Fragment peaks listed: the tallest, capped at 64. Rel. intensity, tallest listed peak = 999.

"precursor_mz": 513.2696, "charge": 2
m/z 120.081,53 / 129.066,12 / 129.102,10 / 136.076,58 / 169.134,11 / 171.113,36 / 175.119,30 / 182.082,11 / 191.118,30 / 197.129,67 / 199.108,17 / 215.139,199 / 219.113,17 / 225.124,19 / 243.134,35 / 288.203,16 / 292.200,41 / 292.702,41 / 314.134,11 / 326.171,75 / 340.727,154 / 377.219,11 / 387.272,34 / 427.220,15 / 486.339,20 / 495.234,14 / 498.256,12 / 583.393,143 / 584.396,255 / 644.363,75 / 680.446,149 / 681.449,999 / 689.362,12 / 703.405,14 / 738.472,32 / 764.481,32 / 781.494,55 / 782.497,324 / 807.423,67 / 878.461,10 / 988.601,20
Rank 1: FAYPSELKA
Reliability: fairly confident
Chemical formula: C49H72N10O14 | Calculated mass: 1024.5229 Da | Explained intensity: 10% | Bond coverage: 3 of 8 | Precursor neutral mass: 1024.525 Da | Stretches of unproven order: P4-A9
Assignments: {"120.08": "immonium F", "136.08": "immonium Y", "191.12": "a(2)", "219.11": "b(2)", "644.36": "y(6)", "807.42": "y(7)", "878.46": "y(8)"}
Another precursor seems to contribute: EITPPVVLR, 2+, precursor 512.31. Ions: y(1) 175.12, b(2) 243.13, y(2) 288.20, y(3) 387.27, y(4) 486.34, y(5) 583.39, y(6) 680.45, y(7) 781.49

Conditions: The biological source of the sample is Homo sapiens. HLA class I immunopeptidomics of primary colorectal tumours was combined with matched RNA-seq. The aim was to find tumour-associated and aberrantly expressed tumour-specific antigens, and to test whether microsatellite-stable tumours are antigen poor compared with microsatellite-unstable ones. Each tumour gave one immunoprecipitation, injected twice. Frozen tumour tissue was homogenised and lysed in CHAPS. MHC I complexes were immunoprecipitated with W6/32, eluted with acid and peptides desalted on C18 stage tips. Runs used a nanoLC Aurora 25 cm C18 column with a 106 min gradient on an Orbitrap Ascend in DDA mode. The sample: material: primary tumor tissue (colon); clinical group: colorectal adenocarcinoma; extract: HLA class I peptides (W6/32 immunoprecipitation). The peptides were not produced by a protease digestion step. These spectra were measured on Orbitrap Ascend.